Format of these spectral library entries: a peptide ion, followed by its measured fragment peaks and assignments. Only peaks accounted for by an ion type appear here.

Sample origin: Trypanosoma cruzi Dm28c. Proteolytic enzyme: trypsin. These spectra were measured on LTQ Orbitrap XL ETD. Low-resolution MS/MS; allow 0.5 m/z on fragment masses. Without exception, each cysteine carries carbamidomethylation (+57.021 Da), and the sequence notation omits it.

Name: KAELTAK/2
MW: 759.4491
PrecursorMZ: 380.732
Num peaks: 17
129.10 18 y1-H2O
147.12 9 y1
183.12 7 b2-NH3
218.17 5 y2
312.27 7 b3-NH3
319.27 8 y3
329.36 4 b3
425.26 5 b4-NH3
432.38 10 y4
543.37 11 b5
561.40 31 y5
562.38 6 y5+i
596.39 5 b6-H2O
597.35 7 b6-NH3
614.41 13 b6
632.44 100 y6
633.46 18 y6+i
Posterior probability: 0.99

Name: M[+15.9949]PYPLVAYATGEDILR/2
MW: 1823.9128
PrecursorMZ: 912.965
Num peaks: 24
390.21 6 b3-H2O
408.11 20 b3
516.36 8 y4
702.46 17 y6
703.39 6 y6+i
709.28 12 y13^2
717.48 14 b6
718.39 8 b6+i
782.10 10 y14-H2O^2
790.86 19 y14^2
803.35 32 y7
804.45 10 y7+i
874.44 42 y8
875.48 15 y8+i
1037.52 52 y9
1038.54 21 y9+i
1090.53 7 y10-H2O
1108.53 100 y10
1109.55 45 y10+i
1207.64 35 y11
1208.64 21 y11+i
1320.70 7 y12
1417.73 87 y13
1418.73 59 y13+i
Posterior probability: 0.99

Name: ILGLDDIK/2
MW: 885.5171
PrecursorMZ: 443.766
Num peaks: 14
199.07 21 a2
227.09 18 b2
260.19 7 y2
284.16 2 b3
387.32 2 y7^2
397.08 3 b4
490.18 4 y4
603.21 2 y5
627.28 8 b6
628.35 2 b6+i
660.30 100 y6
661.27 28 y6+i
773.41 10 y7
774.34 3 y7+i
Posterior probability: 0.99

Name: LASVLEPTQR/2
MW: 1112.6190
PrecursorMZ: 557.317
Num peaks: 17
254.12 5 b3-H2O
272.22 6 b3
353.20 15 b4-H2O
371.22 7 b4
465.35 12 y8^2
484.26 13 b5
501.08 100 y4
502.11 16 y4+i
595.29 12 b6-H2O
596.39 5 b6-H2O+i
613.42 13 b6
630.29 50 y5
631.34 13 y5+i
743.25 47 y6
744.30 19 y6+i
842.49 6 y7
929.45 10 y8
Posterior probability: 0.99

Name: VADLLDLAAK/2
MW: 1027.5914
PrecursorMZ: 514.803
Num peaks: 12
171.05 14 b2
286.11 31 b3
371.22 31 a4
399.22 21 b4
402.20 17 y4
517.38 12 y5
630.40 75 y6
631.39 17 y6+i
743.45 25 y7
858.44 100 y8
859.48 29 y8+i
929.52 17 y9
Posterior probability: 0.95

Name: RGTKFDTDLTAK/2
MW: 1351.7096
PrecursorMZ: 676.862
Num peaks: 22
218.13 13 y2
319.29 15 y3
414.28 18 y4-H2O
432.32 40 y4
443.33 12 b4
547.36 13 y5
572.43 13 b5-H2O
590.31 19 b5
630.35 20 y6-H2O
631.34 22 y6-NH3
648.35 64 y6
649.45 29 y6+i
705.39 80 b6
706.42 27 b6+i
904.41 12 b8-NH3
921.43 100 b8
922.41 37 b8+i
1034.49 20 b9
1117.54 16 b10-H2O
1135.54 15 b10
1206.61 21 b11
1207.60 12 b11+i
Posterior probability: 0.99